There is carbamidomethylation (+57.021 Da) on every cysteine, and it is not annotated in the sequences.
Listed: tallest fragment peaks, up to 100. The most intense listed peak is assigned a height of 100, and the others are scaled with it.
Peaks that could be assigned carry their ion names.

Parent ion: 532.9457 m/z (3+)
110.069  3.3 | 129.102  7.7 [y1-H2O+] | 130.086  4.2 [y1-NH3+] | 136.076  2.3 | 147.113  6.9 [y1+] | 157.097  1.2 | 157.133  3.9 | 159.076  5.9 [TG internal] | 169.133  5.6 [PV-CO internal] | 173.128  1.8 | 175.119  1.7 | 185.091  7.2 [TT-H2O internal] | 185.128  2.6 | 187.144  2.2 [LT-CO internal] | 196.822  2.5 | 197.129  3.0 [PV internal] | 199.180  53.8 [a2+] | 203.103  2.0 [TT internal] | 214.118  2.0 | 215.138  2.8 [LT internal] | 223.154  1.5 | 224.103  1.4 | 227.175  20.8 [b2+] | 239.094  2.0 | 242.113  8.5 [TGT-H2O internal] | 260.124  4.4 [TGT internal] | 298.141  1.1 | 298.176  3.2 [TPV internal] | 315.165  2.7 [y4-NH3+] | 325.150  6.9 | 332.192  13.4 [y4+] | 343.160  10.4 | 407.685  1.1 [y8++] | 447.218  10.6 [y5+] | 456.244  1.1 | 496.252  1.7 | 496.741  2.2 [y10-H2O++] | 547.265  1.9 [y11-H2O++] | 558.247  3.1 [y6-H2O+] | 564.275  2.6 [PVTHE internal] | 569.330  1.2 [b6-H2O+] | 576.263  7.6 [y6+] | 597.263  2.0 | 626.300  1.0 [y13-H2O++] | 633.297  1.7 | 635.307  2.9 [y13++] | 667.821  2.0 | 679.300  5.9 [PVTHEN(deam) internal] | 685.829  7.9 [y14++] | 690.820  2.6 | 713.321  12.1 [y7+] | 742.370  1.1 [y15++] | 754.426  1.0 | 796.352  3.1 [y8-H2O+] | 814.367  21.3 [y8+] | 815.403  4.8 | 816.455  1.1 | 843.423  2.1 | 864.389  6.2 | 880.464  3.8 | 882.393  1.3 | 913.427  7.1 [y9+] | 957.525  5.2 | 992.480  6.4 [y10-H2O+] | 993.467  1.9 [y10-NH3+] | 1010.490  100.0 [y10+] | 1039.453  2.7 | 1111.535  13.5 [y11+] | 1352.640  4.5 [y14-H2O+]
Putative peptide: ILTGTTPVTHEN(deam)GGAK (very high, 99%)
Mods: deamidation on N12
Formula: C68H113N19O25
Theoretical neutral mass: 1595.8155 Da
Error: -0.1 ppm
Matched intensity: 82%
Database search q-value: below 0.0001
Order taken from the database: G4-T5, G13-A15

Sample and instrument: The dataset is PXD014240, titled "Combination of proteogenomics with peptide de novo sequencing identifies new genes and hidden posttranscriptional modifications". Species: Sordaria macrospora. Experimental condition: strain: R19027 (wild type); genotype: wild type; genome: PRJNA391581; material: mycelium; time: 7 days; medium: BMM liquid medium; method: trypsin digestion, pH 8. The digesting enzyme was trypsin.